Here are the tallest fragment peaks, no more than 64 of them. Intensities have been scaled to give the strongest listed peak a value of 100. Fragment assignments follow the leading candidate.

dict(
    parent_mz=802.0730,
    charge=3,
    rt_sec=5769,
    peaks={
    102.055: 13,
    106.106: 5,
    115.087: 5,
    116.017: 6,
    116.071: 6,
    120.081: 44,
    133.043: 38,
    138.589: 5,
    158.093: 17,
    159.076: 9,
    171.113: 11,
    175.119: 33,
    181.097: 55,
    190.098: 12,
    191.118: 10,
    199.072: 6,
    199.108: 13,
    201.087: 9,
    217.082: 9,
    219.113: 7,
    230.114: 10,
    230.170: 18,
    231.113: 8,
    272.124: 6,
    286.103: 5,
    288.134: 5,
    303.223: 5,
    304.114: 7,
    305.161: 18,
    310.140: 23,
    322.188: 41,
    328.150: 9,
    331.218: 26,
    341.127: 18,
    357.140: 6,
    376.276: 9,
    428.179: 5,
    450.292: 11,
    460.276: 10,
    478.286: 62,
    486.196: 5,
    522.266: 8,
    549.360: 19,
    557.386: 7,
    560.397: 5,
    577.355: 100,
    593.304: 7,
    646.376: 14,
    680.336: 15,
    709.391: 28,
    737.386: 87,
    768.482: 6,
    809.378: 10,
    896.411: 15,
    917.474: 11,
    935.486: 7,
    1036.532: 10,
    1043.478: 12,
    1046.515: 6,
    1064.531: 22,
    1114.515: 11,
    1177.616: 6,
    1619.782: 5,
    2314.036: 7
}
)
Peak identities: Imm-E at 102.055, Imm-F at 120.081, Imm-C(cam) at 133.043, y1-NH3 at 158.093, SA internal at 159.076, PT-CO internal at 171.113, y1 at 175.119, PT-H2O internal at 181.097, AF-CO internal at 191.118, SE-H2O internal at 199.072, PT internal at 199.108, AE internal at 201.087, SE internal at 217.082, AF internal at 219.113, SAA internal at 230.114, tag ion at 230.170, AAE internal at 272.124, SES-H2O internal at 286.103, a1 at 303.223, SES internal at 304.114, y2-NH3 at 305.161, PTE-H2O internal at 310.140, y2 at 322.188, PTE internal at 328.150, b1 at 331.218, a2 at 450.292, b2-H2O at 460.276, b2 at 478.286, y4 at 522.266, a3 at 549.360, b3 at 577.355, y5 at 593.304, y6 at 680.336, a4 at 709.391, b4 at 737.386, y7 at 809.378, y8 at 896.411, b6-H2O at 917.474, b6 at 935.486, a7 at 1036.532, y9 at 1043.478, b7-H2O at 1046.515, b7 at 1064.531, y10 at 1114.515, b8 at 1177.616
Candidate: (tmt)-TFVC(cam)PTEIIAFSESAAEFR
Match probability: 99%
Mods: a TMT 6/10/11-plex tag on the N-terminus and carbamidomethylation on C4; Error: -0.5 ppm; Share of listed intensity explained: 87%; Cleavages seen: 16 of 18; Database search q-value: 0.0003; Stretches of unproven order: P5-T6, A16-E17

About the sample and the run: Derived from Drosophila melanogaster. Sample conditions: material: whole embryos; time: 3-5 h after egg laying (post-MZT); extract: iPOND streptavidin pull-down of EdU-labelled nascent chromatin; multiplexed conditions: EdU pulse and thymidine chase replicates. The sample was digested using trypsin. Dissociation method: HCD.